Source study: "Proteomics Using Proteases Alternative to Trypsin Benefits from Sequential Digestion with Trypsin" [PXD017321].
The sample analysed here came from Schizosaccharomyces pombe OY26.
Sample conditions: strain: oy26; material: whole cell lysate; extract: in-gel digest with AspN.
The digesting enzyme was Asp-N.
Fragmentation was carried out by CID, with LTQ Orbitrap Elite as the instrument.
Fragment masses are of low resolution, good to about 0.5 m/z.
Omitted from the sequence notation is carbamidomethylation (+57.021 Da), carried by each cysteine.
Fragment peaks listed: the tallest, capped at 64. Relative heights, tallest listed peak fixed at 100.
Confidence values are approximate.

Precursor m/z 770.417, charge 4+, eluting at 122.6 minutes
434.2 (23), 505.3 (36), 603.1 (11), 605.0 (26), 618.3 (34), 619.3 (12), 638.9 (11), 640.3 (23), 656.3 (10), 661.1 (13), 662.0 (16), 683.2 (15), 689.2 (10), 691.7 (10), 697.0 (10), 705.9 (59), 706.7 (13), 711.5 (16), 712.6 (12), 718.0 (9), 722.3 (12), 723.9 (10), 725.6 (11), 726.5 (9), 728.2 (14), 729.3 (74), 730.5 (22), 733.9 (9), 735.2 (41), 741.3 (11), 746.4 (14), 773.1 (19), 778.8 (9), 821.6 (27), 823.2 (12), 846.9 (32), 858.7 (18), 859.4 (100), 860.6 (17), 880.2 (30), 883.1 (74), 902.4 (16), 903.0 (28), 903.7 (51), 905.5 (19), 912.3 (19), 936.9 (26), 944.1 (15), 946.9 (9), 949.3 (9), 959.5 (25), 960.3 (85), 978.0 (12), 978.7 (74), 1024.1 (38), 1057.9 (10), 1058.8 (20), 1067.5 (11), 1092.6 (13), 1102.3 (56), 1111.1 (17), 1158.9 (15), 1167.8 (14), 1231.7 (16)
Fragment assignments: 859.4 is y8, 505.3 is y5, 618.3 is y6, 903.0 is b15++, 605.0 is b10++, 959.5 is b16++, 434.2 is y4, 860.6 is y8 13C, 746.4 is y7, 619.3 is y6 13C, 823.2 is y15++, 1057.9 is y19++ or b18-H2O++, 718.0 is b12++
Suggested sequence: DEVHENIQNELLTRILQSSIQIASLSK
Confidence in the match: almost certain, 99%
Other contenders: nothing close
PTMs: none
Elemental formula: C132H224N38O46
Measured neutral mass: 3077.639 Da